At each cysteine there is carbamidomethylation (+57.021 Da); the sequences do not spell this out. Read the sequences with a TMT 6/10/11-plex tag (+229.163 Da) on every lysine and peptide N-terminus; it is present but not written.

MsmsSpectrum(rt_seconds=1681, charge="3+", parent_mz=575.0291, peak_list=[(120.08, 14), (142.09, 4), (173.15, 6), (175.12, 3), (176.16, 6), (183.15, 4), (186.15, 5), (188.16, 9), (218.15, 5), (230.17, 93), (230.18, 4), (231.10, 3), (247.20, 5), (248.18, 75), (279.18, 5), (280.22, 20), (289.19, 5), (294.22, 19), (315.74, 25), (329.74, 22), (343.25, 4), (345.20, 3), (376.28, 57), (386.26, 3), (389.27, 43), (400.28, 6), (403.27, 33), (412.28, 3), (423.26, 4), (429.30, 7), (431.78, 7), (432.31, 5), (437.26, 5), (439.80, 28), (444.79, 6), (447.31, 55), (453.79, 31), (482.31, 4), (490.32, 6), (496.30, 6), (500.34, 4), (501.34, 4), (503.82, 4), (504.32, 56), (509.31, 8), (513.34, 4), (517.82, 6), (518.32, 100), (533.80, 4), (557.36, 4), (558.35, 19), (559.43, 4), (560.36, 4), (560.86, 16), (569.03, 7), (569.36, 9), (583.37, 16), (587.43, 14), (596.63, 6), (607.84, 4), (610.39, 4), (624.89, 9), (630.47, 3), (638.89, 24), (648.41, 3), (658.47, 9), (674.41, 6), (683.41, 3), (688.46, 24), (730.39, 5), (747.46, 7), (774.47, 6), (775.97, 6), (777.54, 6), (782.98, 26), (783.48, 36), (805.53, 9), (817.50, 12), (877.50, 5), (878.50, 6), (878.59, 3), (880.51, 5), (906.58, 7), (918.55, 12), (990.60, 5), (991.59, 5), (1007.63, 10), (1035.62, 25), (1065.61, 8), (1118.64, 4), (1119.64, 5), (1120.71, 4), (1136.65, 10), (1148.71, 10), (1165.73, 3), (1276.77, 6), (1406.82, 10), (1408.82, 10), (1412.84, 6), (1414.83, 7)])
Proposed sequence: KAFTELQAK, probability 0.99
Mods: only the fixed ones
Monoisotopic mass: 1722.0648 Da
Precursor error: +0.4 ppm
Cleavages seen: 8 of 8
Species: Rattus norvegicus
Neutral mass: 1722.065 Da
Peak annotations:
120.08,immonium F
230.17,cleaved tag
231.10,int(TE)
294.22,b1 2+
329.74,b2 2+
376.28,y1
403.27,b3 2+
429.30,y2-H2O
444.79,b4-H2O 2+
447.31,y2
453.79,b4 2+
509.31,b5-H2O 2+
518.32,b5 2+
557.36,y3-H2O
558.35,y3-NH3
559.43,a1
569.03,p-H2O 3+
569.36,p-NH3 3+
587.43,b1
630.47,a2
638.89,b7 2+
658.47,b2
674.41,b8 2+
688.46,y4
777.54,a3
805.53,b3
817.50,y5
878.59,a4
906.58,b4
918.55,y6
1007.63,a5
1035.62,b5
1065.61,y7
1118.64,y8-H2O
1119.64,y8-H2O isotope
1120.71,a6
1136.65,y8
1148.71,b6
1276.77,b7

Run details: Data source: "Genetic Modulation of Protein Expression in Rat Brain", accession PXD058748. Species of origin: Rattus norvegicus. The sample: material: whole brain. Protein digestion was performed with trypsin. Note that the data were acquired on Orbitrap Fusion with HCD fragmentation.